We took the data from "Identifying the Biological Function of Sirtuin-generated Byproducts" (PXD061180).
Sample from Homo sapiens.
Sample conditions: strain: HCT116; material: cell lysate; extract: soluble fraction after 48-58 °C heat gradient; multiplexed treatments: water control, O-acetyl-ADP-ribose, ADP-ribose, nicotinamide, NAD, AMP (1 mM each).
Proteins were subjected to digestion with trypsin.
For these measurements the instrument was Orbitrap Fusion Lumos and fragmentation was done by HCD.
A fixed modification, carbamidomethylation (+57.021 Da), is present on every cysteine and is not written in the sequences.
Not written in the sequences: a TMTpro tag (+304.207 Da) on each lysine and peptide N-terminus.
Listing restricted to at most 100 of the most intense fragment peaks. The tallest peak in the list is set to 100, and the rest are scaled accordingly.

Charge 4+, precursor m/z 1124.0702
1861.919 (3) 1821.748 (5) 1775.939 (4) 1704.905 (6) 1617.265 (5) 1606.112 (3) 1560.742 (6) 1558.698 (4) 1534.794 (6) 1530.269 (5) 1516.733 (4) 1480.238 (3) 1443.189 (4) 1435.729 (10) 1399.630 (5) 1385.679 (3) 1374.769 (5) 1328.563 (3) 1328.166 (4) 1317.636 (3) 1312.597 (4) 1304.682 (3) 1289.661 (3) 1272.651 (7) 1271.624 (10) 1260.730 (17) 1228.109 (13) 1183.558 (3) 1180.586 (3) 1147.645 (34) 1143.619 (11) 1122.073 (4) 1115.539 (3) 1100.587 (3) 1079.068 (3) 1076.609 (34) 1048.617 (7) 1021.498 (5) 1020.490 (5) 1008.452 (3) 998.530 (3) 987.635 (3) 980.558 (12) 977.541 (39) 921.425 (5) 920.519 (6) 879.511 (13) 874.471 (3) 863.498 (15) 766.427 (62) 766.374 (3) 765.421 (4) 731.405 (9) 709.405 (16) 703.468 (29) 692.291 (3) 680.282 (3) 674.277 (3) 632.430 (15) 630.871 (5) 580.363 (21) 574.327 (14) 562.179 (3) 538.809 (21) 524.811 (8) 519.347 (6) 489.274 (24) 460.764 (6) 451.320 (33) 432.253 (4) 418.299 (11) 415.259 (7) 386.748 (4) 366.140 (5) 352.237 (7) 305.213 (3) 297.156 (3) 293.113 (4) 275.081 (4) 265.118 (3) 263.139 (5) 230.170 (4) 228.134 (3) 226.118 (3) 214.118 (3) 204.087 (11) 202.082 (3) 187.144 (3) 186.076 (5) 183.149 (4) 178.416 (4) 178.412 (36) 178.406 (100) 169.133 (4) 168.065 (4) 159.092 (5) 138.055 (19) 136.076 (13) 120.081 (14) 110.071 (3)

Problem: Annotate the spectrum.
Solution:
imm(H): 110.071
imm(F): 120.081
imm(Y): 136.076
int. NS: 202.082
int. GGV: 214.118
int. LN: 228.134
int. VY: 263.139
int. YT: 265.118
int. CGG: 275.081
int. YE: 293.113
whole tag: 305.213
b1: 418.299
y1: 451.320
b2: 519.347
y2: 580.363
b3: 632.430
int. PDCLGH: 680.282
b4: 703.468
y3: 709.405
y4: 766.427
b5: 863.498
y5: 879.511
b6: 920.519
b7: 977.541
y6: 980.558
a8: 1048.617
b8: 1076.609
y17^2: 1122.073
y7: 1143.619
b9: 1147.645
y19^2: 1228.109
b10: 1260.730
y20^2: 1271.624
y21^2: 1328.166
b11: 1374.769
y22^2: 1385.679
y9: 1435.729
y23^2: 1443.189
b26^2: 1480.238
y24^2: 1516.733
y10: 1534.794
y26^2: 1617.265
y12: 1704.905
y13: 1775.939

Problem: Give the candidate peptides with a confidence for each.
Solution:
1. LTLACGGVALNSFDDLSPDCLGHAGLVYEYTLGEEK, 99%

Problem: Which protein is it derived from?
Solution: T-complex protein 1 subunit zeta (CCT6A, P40227), residues 324 to 359.

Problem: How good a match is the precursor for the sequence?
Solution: The mass error is +2.0 ppm, as the calculated m/z is 1124.0680.

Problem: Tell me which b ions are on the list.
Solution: b1, b2, b3, b4, b5, b6, b7, b8, b9, b10, b11 and b26.